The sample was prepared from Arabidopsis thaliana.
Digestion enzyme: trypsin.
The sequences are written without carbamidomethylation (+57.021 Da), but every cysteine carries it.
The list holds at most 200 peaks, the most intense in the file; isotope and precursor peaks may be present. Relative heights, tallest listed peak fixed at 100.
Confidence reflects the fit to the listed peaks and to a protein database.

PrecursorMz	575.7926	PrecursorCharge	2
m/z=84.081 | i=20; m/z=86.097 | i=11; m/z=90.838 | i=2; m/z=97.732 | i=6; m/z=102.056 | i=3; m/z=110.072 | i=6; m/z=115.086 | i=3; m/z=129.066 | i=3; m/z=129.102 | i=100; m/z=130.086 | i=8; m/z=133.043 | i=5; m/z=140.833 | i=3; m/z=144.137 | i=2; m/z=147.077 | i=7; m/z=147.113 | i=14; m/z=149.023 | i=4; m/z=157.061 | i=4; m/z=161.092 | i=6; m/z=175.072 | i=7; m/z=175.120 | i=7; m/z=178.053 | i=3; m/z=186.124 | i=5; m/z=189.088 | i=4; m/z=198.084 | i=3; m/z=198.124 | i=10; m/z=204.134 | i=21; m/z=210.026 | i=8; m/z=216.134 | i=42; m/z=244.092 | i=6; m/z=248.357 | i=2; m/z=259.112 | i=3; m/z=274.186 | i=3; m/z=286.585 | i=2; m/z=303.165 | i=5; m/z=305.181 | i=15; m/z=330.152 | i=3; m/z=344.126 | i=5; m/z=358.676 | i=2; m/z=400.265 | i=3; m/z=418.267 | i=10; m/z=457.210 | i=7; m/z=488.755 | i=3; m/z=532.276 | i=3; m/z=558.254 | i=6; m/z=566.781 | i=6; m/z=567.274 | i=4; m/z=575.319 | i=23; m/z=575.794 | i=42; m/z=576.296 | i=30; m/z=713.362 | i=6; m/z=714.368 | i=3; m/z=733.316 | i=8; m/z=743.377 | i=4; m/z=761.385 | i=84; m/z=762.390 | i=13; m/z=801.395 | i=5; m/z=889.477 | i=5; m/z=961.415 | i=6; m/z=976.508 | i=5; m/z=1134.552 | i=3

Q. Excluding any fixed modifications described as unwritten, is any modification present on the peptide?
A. No, none.

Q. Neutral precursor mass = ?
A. By the relation M = (m/z − 1.00728) × 2, M is 1149.571 Da.

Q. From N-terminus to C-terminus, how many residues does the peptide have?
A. Number of residues: 11.

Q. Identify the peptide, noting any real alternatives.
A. SSSKPMDITGK
Posterior probability: 99%
Alternative assignments: n/a

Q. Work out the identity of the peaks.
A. immonium K-NH3 = 84.08, immonium L/I = 86.10, y1-H2O = 129.10, y1-NH3 = 130.09, a2 = 147.08, y1 = 147.11, b2-H2O = 157.06, b2 = 175.07, y2-H2O = 186.12, int(SK-H2O) = 198.12, y2 = 204.13, int(SK) = 216.13, b3-H2O = 244.09, int(SSK) = 303.17, y3 = 305.18, int(PMD) = 344.13, y4 = 418.27, int(PMDI) = 457.21, y9^2 = 488.76, y10^2 = 532.28, int(PMDIT) = 558.25, parent-H2O^2 = 566.78, parent-NH3^2 = 567.27, parent^2 = 575.79, parent^2+i = 576.30, b7 = 733.32, y7-H2O = 743.38, y7 = 761.39, y7+i = 762.39, y8 = 889.48, y9 = 976.51

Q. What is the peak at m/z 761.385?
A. For m/z 761.385, the assignment is y7: the last 7 residues (PMDITGK), charge 1+.

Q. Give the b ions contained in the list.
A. b2 and b7.

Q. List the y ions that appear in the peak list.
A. y1, y2, y3, y4, y7, y8, y9 and y10.